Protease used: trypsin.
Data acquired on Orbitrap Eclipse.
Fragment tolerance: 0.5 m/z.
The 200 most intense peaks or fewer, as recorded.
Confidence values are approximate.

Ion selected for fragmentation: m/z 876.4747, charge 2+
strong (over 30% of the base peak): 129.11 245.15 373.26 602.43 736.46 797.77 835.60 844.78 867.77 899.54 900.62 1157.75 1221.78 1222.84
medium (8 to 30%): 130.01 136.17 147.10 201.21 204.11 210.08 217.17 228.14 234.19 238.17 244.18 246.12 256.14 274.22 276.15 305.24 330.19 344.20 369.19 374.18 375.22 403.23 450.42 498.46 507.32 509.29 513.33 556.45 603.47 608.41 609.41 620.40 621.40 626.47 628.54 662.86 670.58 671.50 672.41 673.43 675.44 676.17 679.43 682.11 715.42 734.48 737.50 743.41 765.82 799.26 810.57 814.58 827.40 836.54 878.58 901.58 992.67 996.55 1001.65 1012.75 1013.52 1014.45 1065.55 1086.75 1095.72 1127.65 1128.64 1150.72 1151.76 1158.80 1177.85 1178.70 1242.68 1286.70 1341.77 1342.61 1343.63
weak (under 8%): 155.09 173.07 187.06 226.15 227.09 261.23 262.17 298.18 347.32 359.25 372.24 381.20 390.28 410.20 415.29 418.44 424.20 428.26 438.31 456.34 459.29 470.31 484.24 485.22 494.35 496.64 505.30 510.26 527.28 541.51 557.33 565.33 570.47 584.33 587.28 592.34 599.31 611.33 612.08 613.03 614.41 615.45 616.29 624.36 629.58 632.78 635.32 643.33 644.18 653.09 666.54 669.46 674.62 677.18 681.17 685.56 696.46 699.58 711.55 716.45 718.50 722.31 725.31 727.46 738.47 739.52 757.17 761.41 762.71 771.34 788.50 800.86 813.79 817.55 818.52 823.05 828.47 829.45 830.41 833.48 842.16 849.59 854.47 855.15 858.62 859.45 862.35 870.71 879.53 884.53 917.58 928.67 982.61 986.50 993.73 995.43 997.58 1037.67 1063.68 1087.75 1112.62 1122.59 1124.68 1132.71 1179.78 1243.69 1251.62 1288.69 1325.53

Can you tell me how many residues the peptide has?
16 amino acid residues.

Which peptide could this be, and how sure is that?
1. GTPFKPVM(ox)YIPSITGK | 98%

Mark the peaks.
147.10 → y1
204.11 → y2
305.24 → y3
418.44 → y4
505.30 → y5
602.43 → y6
715.42 → y7
878.58 → y8
1124.68 → y10
1221.78 → y11
675.44 → y12²⁺
797.77 → y14²⁺
256.14 → b3
403.23 → b4
628.54 → b6
727.46 → b7
1037.67 → b9
1150.72 → b10
129.11 → y1-H2O
238.17 → b3-H2O
1132.71 → b10-H2O
228.14 → a3
375.22 → a4
699.58 → a7
513.33 → b5-H2O or y9²⁺
867.77 → precursor-H2O²⁺
136.17 → imm Y
603.47 → y6+i
1151.76 → b10+i
1222.84 → y11+i